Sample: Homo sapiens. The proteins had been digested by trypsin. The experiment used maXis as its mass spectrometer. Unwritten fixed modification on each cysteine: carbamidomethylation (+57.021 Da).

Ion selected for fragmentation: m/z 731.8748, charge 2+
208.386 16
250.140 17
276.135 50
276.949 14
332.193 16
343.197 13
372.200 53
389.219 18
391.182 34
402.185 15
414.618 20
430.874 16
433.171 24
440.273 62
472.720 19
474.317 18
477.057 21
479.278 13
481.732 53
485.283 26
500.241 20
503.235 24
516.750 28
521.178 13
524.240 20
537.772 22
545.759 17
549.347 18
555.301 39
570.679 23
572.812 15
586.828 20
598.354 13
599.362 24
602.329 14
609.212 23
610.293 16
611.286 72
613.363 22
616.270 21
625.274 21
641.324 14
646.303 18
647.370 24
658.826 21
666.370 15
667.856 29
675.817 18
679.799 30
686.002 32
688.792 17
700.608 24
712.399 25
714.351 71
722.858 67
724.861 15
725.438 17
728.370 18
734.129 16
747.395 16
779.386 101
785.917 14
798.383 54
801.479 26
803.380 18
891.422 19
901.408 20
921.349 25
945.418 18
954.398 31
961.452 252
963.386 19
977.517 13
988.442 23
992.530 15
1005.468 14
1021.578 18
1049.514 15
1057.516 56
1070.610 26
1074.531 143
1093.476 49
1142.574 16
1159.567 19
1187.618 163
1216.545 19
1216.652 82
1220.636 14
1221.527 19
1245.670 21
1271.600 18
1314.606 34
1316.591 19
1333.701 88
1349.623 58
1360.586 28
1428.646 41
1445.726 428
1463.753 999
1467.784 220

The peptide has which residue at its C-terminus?
R, arginine.

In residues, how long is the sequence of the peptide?
11 residues in total.

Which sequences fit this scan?
QFLIYNEDHKR (0.99)

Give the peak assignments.
276.135 b2, 389.219 b3, 391.182 y6-NH3(2+), 440.273 y3, 472.720 y7-NH3(2+), 537.772 y8(2+), 555.301 y4, 798.383 y6, 891.422 b7-NH3, 961.452 y7, 1005.468 b8-H2O, 1057.516 y8-NH3, 1074.531 y8, 1187.618 y9, 1271.600 b10-NH3

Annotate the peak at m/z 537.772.
m/z 537.772 is labelled y8(2+), which refers to the last 8 residues (IYNEDHKR), charge 2+.

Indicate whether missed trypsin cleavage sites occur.
Yes, 1; the enzyme did not cut after K10.